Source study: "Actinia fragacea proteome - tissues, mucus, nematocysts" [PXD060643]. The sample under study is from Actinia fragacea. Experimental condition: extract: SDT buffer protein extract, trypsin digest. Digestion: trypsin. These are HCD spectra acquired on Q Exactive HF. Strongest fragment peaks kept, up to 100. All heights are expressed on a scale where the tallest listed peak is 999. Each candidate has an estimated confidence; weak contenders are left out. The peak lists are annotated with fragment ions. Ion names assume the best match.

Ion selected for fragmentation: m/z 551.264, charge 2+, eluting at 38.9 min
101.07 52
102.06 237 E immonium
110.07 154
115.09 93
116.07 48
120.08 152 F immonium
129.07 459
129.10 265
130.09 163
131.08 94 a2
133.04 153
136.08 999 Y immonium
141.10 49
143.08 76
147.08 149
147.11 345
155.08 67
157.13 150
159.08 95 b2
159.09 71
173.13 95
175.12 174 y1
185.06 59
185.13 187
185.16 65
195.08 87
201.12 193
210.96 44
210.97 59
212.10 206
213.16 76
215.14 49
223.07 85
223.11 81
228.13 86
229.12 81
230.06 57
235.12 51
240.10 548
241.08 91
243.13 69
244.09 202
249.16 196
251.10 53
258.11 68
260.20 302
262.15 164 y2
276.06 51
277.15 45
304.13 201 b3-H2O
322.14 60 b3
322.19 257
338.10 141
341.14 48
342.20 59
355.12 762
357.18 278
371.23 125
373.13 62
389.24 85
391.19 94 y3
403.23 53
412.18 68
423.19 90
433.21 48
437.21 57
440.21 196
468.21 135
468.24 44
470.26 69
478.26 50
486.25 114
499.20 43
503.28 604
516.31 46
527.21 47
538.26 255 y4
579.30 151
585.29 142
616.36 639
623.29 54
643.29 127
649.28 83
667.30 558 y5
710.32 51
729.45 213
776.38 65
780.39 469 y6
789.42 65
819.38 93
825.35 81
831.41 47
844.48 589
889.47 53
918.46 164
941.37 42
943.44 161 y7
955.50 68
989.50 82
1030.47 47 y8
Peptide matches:
#1 ASYLEFESR - firm
Calculated monoisotopic mass: 1100.5138 Da | Explained intensity: 24% | Cleavages seen: 8 of 8 | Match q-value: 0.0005 | Protein match: Coiled-coil domain-containing protein 124-like (LOC116306042, A0A6P8J1B4) | Location: 172-180 | Neutral mass: 1100.513 Da | Residues the ladder does not order: none